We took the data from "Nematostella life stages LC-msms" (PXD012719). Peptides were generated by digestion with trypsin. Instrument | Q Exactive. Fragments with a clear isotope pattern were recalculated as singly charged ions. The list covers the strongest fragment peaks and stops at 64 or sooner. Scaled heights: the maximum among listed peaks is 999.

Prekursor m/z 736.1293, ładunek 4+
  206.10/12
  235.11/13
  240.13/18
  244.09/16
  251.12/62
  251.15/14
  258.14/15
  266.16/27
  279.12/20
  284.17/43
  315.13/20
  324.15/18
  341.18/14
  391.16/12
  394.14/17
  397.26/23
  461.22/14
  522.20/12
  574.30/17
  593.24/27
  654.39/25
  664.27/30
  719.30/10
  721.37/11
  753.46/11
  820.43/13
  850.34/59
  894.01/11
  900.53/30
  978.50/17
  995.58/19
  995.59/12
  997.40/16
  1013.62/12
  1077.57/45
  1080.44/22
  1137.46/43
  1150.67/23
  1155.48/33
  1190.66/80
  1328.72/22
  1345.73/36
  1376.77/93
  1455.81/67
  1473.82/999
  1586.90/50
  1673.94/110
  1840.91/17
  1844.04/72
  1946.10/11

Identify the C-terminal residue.
K, that is, lysine.

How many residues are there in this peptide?
Residue count: 27.

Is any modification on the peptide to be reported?
No, nothing to report.

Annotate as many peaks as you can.
240.13 = int. GIS-H2O, 244.09 = int. DQ, 251.12 = a2, 251.15 = int. HL, 258.14 = int. GIS, 266.16 = y2-H2O, 279.12 = b2, 284.17 = y2, 315.13 = int. DQA, 324.15 = int. PPE, 391.16 = int. FDQ, 394.14 = b3, 397.26 = y3, 461.22 = int. PPEH, 522.20 = b4, 574.30 = int. PPEHL, 593.24 = b5, 654.39 = y6, 753.46 = y7, 850.34 = b8, 894.01 = y16(2+), 900.53 = y8, 997.40 = b9, 1013.62 = y9, 1080.44 = b10-H2O, 1137.46 = b11-H2O, 1150.67 = y10, 1155.48 = b11, 1376.77 = y12, 1455.81 = y13-H2O, 1473.82 = y13, 1586.90 = y14, 1673.94 = y15, 1844.04 = y17

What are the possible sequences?
MFDQAAADFTGISLPPEHLFVSAVLHK (very high, 99%)